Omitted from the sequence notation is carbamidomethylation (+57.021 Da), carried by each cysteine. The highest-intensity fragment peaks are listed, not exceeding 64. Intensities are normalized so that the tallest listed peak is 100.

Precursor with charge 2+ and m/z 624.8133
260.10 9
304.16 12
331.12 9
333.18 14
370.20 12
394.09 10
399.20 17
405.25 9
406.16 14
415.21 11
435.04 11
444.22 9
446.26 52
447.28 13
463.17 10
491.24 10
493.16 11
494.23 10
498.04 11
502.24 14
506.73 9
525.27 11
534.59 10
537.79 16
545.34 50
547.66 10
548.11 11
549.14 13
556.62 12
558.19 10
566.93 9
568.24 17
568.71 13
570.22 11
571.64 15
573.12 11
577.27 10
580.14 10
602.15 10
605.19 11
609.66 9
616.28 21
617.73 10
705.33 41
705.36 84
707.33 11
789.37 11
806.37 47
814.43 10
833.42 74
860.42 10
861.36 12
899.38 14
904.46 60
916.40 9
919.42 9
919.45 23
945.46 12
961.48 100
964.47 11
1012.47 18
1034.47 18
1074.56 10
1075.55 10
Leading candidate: SSLGAQCVIASR, 99%
Molecular formula: C50H89N17O18S; Theoretical neutral mass: 1247.6292 Da; Share of listed intensity explained: 41%; Cleavages seen: 8 of 11; Neutral mass: 1247.612 Da; Peptide ends: one end was not made by the enzyme
What each peak is:
y3 333.18
internal LGAQ 370.20
y8-NH3++ 444.22
y4 446.26
y10++ 537.79
y5 545.34
y6 705.36
y7 833.42
y8 904.46
y9 961.48
y10 1074.56

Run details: The proteins had been digested by trypsin. Recorded on timsTOF Pro.